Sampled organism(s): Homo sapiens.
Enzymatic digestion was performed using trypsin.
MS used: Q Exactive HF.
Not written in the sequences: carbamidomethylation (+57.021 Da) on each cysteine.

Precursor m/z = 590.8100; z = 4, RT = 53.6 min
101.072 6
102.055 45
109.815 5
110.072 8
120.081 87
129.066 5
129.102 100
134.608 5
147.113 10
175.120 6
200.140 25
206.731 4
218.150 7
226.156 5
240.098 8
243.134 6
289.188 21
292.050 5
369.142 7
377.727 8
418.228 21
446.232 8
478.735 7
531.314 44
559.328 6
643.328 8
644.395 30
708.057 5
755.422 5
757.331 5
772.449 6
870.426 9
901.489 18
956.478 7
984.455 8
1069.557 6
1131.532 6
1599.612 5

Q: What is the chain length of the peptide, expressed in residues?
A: Peptide length = 21 residues.

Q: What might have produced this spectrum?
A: AKPKEADESLNFEEQILEAAK
Confidence in the match: strong, 90%
Other contenders: none close

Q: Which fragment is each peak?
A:
imm. Q: 101.07
imm. E: 102.06
imm. F: 120.08
y(1)-H2O: 129.10
y(1): 147.11
b(2): 200.14
y(2): 218.15
internal-KP: 226.16
internal-LE: 243.13
y(3): 289.19
y(7)-H2O^2+: 377.73
y(4): 418.23
b(9)^2+: 478.74
y(5): 531.31
y(6): 644.40
y(7)-NH3: 755.42
y(7): 772.45
y(8): 901.49
b(9): 956.48
b(10): 1069.56